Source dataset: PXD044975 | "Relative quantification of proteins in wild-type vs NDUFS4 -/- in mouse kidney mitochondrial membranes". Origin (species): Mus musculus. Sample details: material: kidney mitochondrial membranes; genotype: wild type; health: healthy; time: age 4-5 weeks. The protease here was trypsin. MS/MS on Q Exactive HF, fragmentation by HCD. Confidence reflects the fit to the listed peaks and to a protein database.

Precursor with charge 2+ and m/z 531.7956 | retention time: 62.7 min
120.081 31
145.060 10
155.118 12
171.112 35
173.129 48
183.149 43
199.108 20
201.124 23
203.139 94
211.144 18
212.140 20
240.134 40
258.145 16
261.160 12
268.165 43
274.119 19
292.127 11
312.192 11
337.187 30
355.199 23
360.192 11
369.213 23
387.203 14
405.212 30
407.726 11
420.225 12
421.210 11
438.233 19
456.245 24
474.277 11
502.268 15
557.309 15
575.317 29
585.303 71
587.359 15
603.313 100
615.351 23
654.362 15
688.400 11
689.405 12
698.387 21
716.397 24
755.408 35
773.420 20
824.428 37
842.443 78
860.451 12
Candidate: TPIGSFLGSLA, probability 99%
Theoretical neutral mass: 1061.5757 Da
Matched intensity: 82%
Cleavages seen: 8 of 10
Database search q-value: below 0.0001
Organism: Mus musculus
Observed mass: 1061.577 Da
Order not shown by the fragments: T1-P2, L10-A11
Interpreted peaks: 120.081: Imm-F, 145.060: internal GS, 171.112: a2, 173.129: internal SL-CO, 183.149: internal PI-CO, 199.108: b2, 201.124: internal SL, 203.139: y2, 211.144: internal PI, 240.134: internal IGS-H2O, 258.145: internal IGS, 261.160: internal FL, 268.165: internal PIG, 274.119: internal GSF-H2O, 292.127: internal GSF, 312.192: b3, 355.199: internal PIGS, 369.213: b4, 405.212: internal IGSF, 438.233: b5-H2O, 456.245: b5, 502.268: internal PIGSF, 575.317: a6, 585.303: b6-H2O, 603.313: b6, 615.351: internal PIGSFL, 688.400: a7, 698.387: b7-H2O, 716.397: b7, 755.408: b8-H2O, 773.420: b8, 842.443: b9-H2O, 860.451: b9